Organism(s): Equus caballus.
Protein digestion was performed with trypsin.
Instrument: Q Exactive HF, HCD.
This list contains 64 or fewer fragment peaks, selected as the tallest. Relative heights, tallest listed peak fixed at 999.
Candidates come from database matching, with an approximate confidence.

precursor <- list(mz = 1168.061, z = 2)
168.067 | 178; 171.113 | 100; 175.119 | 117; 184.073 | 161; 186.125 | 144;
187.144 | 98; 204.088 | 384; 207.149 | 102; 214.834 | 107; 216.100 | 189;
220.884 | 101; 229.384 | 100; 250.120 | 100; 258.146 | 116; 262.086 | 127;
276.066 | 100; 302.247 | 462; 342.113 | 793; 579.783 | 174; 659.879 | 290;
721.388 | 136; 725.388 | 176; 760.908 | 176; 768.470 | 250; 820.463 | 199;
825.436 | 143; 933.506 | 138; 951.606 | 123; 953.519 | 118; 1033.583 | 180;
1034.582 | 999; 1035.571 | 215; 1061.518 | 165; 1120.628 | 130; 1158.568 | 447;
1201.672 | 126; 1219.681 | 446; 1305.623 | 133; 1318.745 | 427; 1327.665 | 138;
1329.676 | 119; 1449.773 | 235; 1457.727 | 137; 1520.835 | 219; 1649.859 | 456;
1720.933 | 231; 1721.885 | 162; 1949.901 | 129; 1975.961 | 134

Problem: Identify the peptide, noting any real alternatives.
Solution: LSGKPTHVNVSVVMAEADGTC(cam)Y [confident, 99%]

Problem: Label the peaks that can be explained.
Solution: 342.113: y2; 1649.859: b16; 1219.681: b12; 1318.745: b13; 659.879: b13 2+; 1449.773: b14; 1720.933: b17; 1520.835: b15; 820.463: b8; 1033.583: b10; 760.908: b15 2+; 725.388: b14 2+; 186.125: int. GK; 825.436: b16 2+; 721.388: b7; 1975.961: b20-H2O; 1120.628: b11; 1949.901: y18; 262.086: int. TC(cam); 1201.672: b12-H2O; 258.146: b3

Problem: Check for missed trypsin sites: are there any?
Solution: It has none.